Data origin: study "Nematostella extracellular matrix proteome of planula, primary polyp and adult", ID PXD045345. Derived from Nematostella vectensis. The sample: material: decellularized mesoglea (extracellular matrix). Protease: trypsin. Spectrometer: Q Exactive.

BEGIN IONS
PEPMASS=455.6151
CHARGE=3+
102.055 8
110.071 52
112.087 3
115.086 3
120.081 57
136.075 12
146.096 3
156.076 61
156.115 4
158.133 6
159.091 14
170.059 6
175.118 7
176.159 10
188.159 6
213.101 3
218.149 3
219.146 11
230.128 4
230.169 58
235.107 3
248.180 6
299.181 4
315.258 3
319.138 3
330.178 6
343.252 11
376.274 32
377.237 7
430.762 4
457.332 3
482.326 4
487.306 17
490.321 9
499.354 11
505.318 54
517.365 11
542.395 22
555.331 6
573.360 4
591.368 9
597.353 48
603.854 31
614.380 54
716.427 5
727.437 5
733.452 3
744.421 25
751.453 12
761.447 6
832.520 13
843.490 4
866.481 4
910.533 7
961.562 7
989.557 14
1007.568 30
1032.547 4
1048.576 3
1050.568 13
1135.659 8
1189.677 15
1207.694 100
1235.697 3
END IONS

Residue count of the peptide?
It has 7 residues.

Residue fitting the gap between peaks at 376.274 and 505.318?
Spacing 129.044 -> glutamate (E), residue mass 129.043.

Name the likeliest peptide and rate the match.
[TMT6plex]-LRDFVEK[TMT6plex] (very strong, 99%)

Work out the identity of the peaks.
230.169 tag ion; 120.081 F immonium; 614.380 b3; 505.318 y2; 597.353 b3-NH3; 376.274 y1; 744.421 b4-NH3; 487.306 y2-H2O; 989.557 b6; 751.453 y4; 499.354 b2; 343.252 b1; 102.055 E immonium; 961.562 a6; 761.447 b4; 843.490 b5-NH3; 482.326 b2-NH3; 299.181 b3-NH3^2; 866.481 y5; 430.762 b5^2; 112.087 R-NH3 immonium; 315.258 a1; 733.452 a4